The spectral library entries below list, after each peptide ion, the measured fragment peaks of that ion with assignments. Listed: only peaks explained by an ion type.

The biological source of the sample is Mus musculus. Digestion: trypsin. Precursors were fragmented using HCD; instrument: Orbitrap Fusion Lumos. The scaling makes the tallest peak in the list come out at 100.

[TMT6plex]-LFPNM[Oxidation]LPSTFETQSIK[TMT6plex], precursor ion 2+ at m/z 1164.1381
(120.081,3)(immonium F)  (212.103,11)(internal-PN)  (230.170,79)(cleaved tag)  (277.118,2)(internal-FE)  (315.259,37)(a1)
(343.254,100)(b1)  (359.138,12)(internal-PNM[Oxidation])  (359.172,2)(internal-FPN)  (376.276,44)(y1)  (462.328,32)(a2)
(472.223,4)(internal-PNM[Oxidation]L)  (489.360,15)(y2)  (490.323,82)(b2)  (506.205,3)(internal-FPNM[Oxidation])  (558.382,2)(y3-H2O)
(562.251,7)(internal-PSTFE)  (576.392,28)(y3)  (663.299,4)(internal-PSTFET)  (673.423,15)(a4)  (686.440,3)(y4-H2O)
(687.425,5)(y4-NH3)  (701.418,29)(b4)  (704.450,16)(y4)  (784.455,29)(b5-CH4SO)  (787.487,2)(y5-H2O)
(805.498,35)(y5)  (848.453,12)(b5)  (897.539,27)(b6-CH4SO)  (916.527,2)(y6-H2O)  (933.542,5)(a6)
(934.540,13)(y6)  (961.538,10)(b6)  (1081.610,22)(y7)  (1132.140,32)(parent-CH4SO++)  (1182.658,16)(y8)
(1269.687,7)(y9)  (1348.729,14)(y10-H2O)  (1366.740,95)(y10)  (1458.783,5)(b11-CH4SO)  (1461.816,3)(y11-H2O)
(1479.823,11)(y11)  (1562.861,8)(y12-CH4SO)  (1676.899,3)(y13-CH4SO)  (1687.878,4)(b13-CH4SO)  (1773.955,23)(y14-CH4SO)
(1774.932,4)(b14-CH4SO)  (1837.947,4)(y14)  (1921.031,3)(y15-CH4SO)
Estimated probability: 0.99

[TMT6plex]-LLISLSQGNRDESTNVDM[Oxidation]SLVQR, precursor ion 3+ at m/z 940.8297
(175.119,44)(y1)  (230.170,94)(cleaved tag)  (286.151,16)(y2-NH3)  (303.178,12)(y2)  (315.259,36)(a1)
(343.254,75)(b1)  (402.246,8)(y3)  (428.344,10)(a2)  (456.338,61)(b2)  (515.330,16)(y4)
(569.422,47)(b3)  (602.362,15)(y5)  (638.443,6)(b4-H2O)  (656.455,37)(b4)  (685.399,100)(y6-CH4SO)
(713.915,26)(b11++)  (749.396,10)(y6)  (751.526,12)(b5-H2O)  (769.540,20)(b5)  (778.436,16)(b12++)
(800.427,16)(y7-CH4SO)  (812.946,6)(b13-H2O++)  (821.953,6)(b13++)  (856.570,13)(b6)  (872.476,7)(b14++)
(872.975,9)(b14++ iso1)  (899.494,11)(y8-CH4SO)  (919.496,35)(parent-CH4SO+++)  (929.496,27)(b15++)  (929.997,36)(b15++ iso1)
(935.161,7)(parent-NH3+++)  (979.034,8)(b16++)  (979.532,11)(b16++ iso1)  (984.627,11)(b7)  (1013.538,13)(y9-CH4SO)
(1036.545,43)(b17++)  (1037.045,78)(b17++ iso1)  (1114.585,10)(y10-CH4SO)  (1201.615,22)(b20-NH3++)  (1330.659,21)(y12-CH4SO)
(1445.687,10)(y13-CH4SO)
Estimated probability: 0.99

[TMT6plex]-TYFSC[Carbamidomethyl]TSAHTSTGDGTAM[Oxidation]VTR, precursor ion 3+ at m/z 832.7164
(120.080,6)(immonium F)  (133.043,5)(immonium C(cam))  (158.092,3)(y1-NH3)  (175.118,15)(y1)  (181.108,4)(internal-AH-CO)
(209.103,6)(internal-AH)  (221.103,4)(internal-HT-H2O)  (230.170,14)(cleaved tag)  (239.113,11)(internal-HT)  (259.140,8)(y2-NH3)
(276.166,5)(y2)  (303.222,5)(a1)  (331.217,13)(b1)  (375.235,7)(y3)  (458.272,4)(y4-CH4SO)
(466.286,5)(a2)  (494.281,31)(b2)  (529.309,5)(y5-CH4SO)  (613.354,8)(a3)  (630.357,4)(y6-CH4SO)
(641.349,44)(b3)  (642.797,16)(b9++)  (666.304,4)(y13-H2O++)  (684.316,9)(b10-H2O++)  (687.378,78)(y7-CH4SO)
(693.321,14)(b10++)  (700.387,5)(a4)  (710.370,11)(b4-H2O)  (727.832,8)(b11-H2O++)  (728.381,38)(b4)
(751.376,13)(y7)  (778.358,3)(b12-H2O++)  (802.404,9)(y8-CH4SO)  (811.382,8)(parent-CH4SO+++)  (859.426,33)(y9-CH4SO)
(860.419,16)(a5)  (864.379,5)(b14-H2O++)  (870.401,5)(b5-H2O)  (873.386,4)(b14++)  (888.412,32)(b5)
(901.895,3)(b15++)  (923.424,7)(y9)  (943.414,7)(b16-H2O++)  (960.474,37)(y10-CH4SO)  (971.449,11)(b6-H2O)
(989.459,36)(b6)  (1024.472,8)(y10)  (1047.506,90)(y11-CH4SO)  (1058.481,42)(b7-H2O)  (1076.491,79)(b7)
(1111.504,21)(y11)  (1119.533,28)(a8)  (1129.517,35)(b8-H2O)  (1147.529,82)(b8)  (1148.552,100)(y12-CH4SO)
(1212.551,16)(y12)  (1284.589,4)(b9)  (1285.612,22)(y13-CH4SO)  (1356.652,7)(y14-CH4SO)  (1443.683,4)(y15-CH4SO)
Estimated probability: 0.99

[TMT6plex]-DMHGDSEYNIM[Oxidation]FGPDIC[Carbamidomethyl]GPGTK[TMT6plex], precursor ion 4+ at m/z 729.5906
(120.081,8)(immonium F)  (133.043,6)(immonium C(cam))  (136.076,4)(immonium Y)  (155.081,8)(internal-GP)  (185.092,3)(internal-PD-CO)
(213.087,24)(internal-PD)  (218.059,2)(internal-C[Carbamidomethyl]G)  (230.170,14)(cleaved tag)  (261.127,2)(internal-IM[Oxidation])  (267.116,5)(internal-M[Oxidation]F-CO)
(270.109,19)(internal-GPD)  (278.114,3)(internal-YN)  (295.111,5)(internal-M[Oxidation]F)  (307.152,3)(b3++)  (307.197,9)(y4-H2O++)
(316.203,15)(y4++)  (326.171,4)(internal-PDI)  (335.663,2)(b4++)  (335.708,5)(y5-H2O++)  (344.714,2)(y5++)
(345.197,10)(b1)  (352.133,4)(internal-M[Oxidation]FG)  (375.170,3)(internal-NIM[Oxidation])  (376.276,27)(y1)  (393.177,12)(b5++)
(417.177,9)(internal-FGPD)  (427.687,4)(b6-H2O++)  (436.693,10)(b6++)  (448.243,2)(a2)  (459.313,2)(y2-H2O)
(476.238,10)(b2)  (477.324,22)(y2)  (492.209,15)(b7-H2O++)  (501.214,36)(b7++)  (516.334,9)(y3-H2O)
(534.345,43)(y3)  (573.741,2)(b8-H2O++)  (582.746,32)(b8++)  (585.302,5)(a3)  (613.297,17)(b3)
(613.387,6)(y4-H2O)  (630.762,11)(b9-H2O++)  (631.398,52)(y4)  (639.767,100)(b9++)  (670.318,5)(b4)
(670.409,6)(y5-H2O)  (687.304,5)(b10-H2O++)  (688.419,61)(y5)  (696.309,37)(b10++)  (760.820,2)(b11-H2O++)
(761.317,6)(b11-NH3++)  (769.827,20)(b11++)  (785.345,21)(b5)  (830.439,4)(y6-H2O)  (848.450,31)(y6)
(854.366,3)(b6-H2O)  (871.872,3)(b13++)  (872.376,8)(b6)  (961.535,4)(y7)  (973.424,5)(a7)
(983.409,4)(b7-H2O)  (1001.419,22)(b7)  (1136.488,5)(a8)  (1164.482,12)(b8)  (1173.614,3)(y9)
(1250.531,3)(a9)  (1260.518,2)(b9-H2O)  (1278.526,28)(b9)  (1363.614,4)(a10)  (1391.610,10)(b10)
(1474.645,4)(b11-CH4SO)  (1538.646,3)(b11)
Estimated probability: 0.99

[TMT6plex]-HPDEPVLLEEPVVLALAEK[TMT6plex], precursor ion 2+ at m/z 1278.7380
(169.133,7)(internal-PV-CO)  (197.128,10)(internal-PV)  (213.087,5)(internal-PD)  (227.175,2)(internal-LL)  (230.170,100)(cleaved tag)
(243.134,2)(internal-LE)  (296.197,8)(internal-PVV)  (310.213,10)(internal-PVL)  (339.234,40)(a1)  (342.130,15)(internal-PDE)
(356.146,2)(internal-EEP)  (367.229,82)(b1)  (376.276,29)(y1)  (409.281,3)(internal-PVVL)  (423.297,6)(internal-PVLL)
(439.182,8)(internal-PDEP)  (439.255,3)(internal-EPVL)  (455.214,3)(internal-EEPV)  (480.319,7)(internal-PVVLA)  (485.262,2)(internal-LLEE)
(505.319,21)(y2)  (538.251,11)(internal-PDEPV)  (552.339,7)(internal-PVLLE)  (576.356,28)(y3)  (579.309,53)(b3)
(593.403,4)(internal-PVVLAL)  (630.345,6)(b9++)  (651.335,13)(internal-PDEPVL)  (680.357,15)(a4)  (681.382,12)(internal-PVLLEE)
(689.439,22)(y4)  (694.867,9)(b10++)  (708.351,33)(b4)  (743.394,2)(b11++)  (760.477,28)(y5)
(792.929,2)(b12++)  (805.405,5)(b5)  (873.561,22)(y6)  (876.478,10)(a6)  (904.473,19)(b6)
(972.629,16)(y7)  (989.561,8)(a7)  (1017.556,26)(b7)  (1071.698,3)(y8)  (1102.645,3)(a8)
(1130.641,16)(b8)  (1168.750,49)(y9)  (1231.688,3)(a9)  (1259.683,16)(b9)  (1297.793,17)(y10)
(1360.733,5)(a10)  (1388.726,23)(b10)  (1408.825,3)(y11-H2O)  (1426.835,14)(y11)  (1485.777,3)(b11)
(1539.920,13)(y12)  (1556.851,3)(a12)  (1584.846,5)(b12)  (1653.003,9)(y13)  (1683.918,4)(b13)
(1796.996,4)(b14)  (1849.125,14)(y15)  (1868.040,3)(b15)  (1960.152,2)(y16-H2O)  (1978.165,4)(y16)
(1981.117,3)(b16)
Estimated probability: 0.99

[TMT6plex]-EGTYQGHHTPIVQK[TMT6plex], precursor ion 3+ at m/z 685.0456
(167.093,5)(internal-GH-CO)  (183.149,4)(internal-PI-CO)  (195.088,3)(internal-GH)  (211.119,3)(internal-HT-CO)  (211.144,5)(internal-PI)
(230.170,27)(cleaved tag)  (239.114,10)(internal-HT)  (247.130,2)(internal-HH-CO)  (275.125,2)(internal-HH)  (310.213,2)(internal-PIV)
(331.218,2)(a1)  (359.213,6)(b1)  (376.276,26)(y1)  (486.324,3)(y2-H2O)  (487.308,5)(y2-NH3)
(489.287,2)(a3)  (501.746,14)(b7++)  (504.334,29)(y2)  (517.282,10)(b3)  (517.321,9)(y7-H2O++)
(561.270,5)(b8-H2O++)  (570.275,11)(b8++)  (603.403,34)(y3)  (611.794,7)(b9-H2O++)  (620.799,9)(b9++)
(652.351,7)(a4)  (660.320,3)(b10-H2O++)  (679.042,21)(parent-H2O+++)  (680.345,13)(b4)  (716.486,9)(y4)
(780.408,6)(a5)  (808.403,31)(b5)  (813.539,100)(y5)  (837.430,3)(a6)  (865.425,61)(b6)
(896.576,2)(y6-H2O)  (914.587,20)(y6)  (974.488,40)(a7)  (1002.483,55)(b7)  (1033.635,4)(y7-H2O)
(1051.645,3)(y7)
Estimated probability: 0.99